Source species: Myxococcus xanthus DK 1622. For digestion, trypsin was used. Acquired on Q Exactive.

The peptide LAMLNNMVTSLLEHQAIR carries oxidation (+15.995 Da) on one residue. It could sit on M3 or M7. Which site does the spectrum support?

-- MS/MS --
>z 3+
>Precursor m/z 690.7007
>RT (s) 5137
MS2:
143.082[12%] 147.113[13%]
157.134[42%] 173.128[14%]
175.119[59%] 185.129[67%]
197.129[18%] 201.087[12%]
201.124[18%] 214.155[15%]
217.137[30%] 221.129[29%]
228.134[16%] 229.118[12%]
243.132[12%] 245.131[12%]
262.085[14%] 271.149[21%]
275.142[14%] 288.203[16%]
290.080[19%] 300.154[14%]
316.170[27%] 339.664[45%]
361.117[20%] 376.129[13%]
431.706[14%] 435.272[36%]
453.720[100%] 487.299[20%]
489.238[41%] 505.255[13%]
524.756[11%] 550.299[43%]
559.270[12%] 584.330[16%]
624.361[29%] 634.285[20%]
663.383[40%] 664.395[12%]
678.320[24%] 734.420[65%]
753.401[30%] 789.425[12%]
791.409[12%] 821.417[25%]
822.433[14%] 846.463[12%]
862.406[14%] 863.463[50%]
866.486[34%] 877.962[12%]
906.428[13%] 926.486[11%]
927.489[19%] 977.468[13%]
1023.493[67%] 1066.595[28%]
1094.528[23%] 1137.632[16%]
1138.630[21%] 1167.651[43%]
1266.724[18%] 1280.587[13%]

LAMLNNM(ox)VTSLLEHQAIR, modified at M7. Looking at b3 at 316.170, y14++ at 821.417 and y15++ at 877.962, the match is with M7, not with M3.

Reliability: firm
What each peak is: 157.134 a2 | 175.119 y1 | 185.129 b2 | 288.203 y2 | 316.170 b3 | 376.129 int(NNM(ox)) | 487.299 y4 | 584.330 y10++ | 624.361 y5 | 753.401 y6 | 789.425 y14-CH4SO++ | 821.417 y14++ | 866.486 y7 | 877.962 y15++ | 1066.595 y9 | 1167.651 y10 | 1266.724 y11